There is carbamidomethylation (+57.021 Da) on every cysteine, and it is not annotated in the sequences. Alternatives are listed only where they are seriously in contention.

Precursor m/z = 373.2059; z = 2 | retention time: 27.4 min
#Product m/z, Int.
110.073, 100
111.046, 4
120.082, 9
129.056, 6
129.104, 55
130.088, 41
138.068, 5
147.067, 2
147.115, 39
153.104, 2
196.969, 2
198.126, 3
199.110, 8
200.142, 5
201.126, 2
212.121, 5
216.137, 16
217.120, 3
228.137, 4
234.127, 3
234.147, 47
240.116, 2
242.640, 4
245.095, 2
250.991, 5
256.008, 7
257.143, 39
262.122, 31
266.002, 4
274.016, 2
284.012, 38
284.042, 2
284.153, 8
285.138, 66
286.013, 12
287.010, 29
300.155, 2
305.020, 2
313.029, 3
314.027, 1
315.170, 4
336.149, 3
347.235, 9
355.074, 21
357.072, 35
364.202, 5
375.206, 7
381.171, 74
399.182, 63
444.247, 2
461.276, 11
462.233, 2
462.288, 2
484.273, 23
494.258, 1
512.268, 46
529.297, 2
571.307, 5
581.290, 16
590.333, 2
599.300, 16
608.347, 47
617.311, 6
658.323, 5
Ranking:
  HFNISK	0.98
Modifications: none
Calculated mass: 744.3919 Da
Mass error: +7.2 ppm
Intensity explained: 77%
Cleavages seen: 5 of 5
Protein: Origin recognition complex subunit 4 (ORC4, O43929)
Neutral mass: 744.397 Da
Assignments: 110.07 [immonium H], 120.08 [immonium F], 129.10 [y1-H2O], 130.09 [y1-NH3], 147.12 [y1], 200.14 [internal NI-CO], 201.13 [internal IS], 216.14 [y2-H2O], 217.12 [y2-NH3], 228.14 [internal NI], 234.13 [internal FN-CO], 234.15 [y2], 257.14 [a2], 262.12 [internal FN], 285.14 [b2], 300.16 [b5²⁺], 315.17 [internal NIS], 347.24 [y3], 364.20 [p-H2O²⁺], 375.21 [internal FNI], 381.17 [b3-H2O], 399.18 [b3], 444.25 [y4-NH3], 461.28 [y4], 484.27 [a4], 494.26 [b4-H2O], 512.27 [b4], 571.31 [a5], 581.29 [b5-H2O], 590.33 [y5-H2O], 599.30 [b5], 608.35 [y5]

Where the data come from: The sample was obtained from Homo sapiens. Digestion was done with trypsin. Peptide fragmentation: HCD.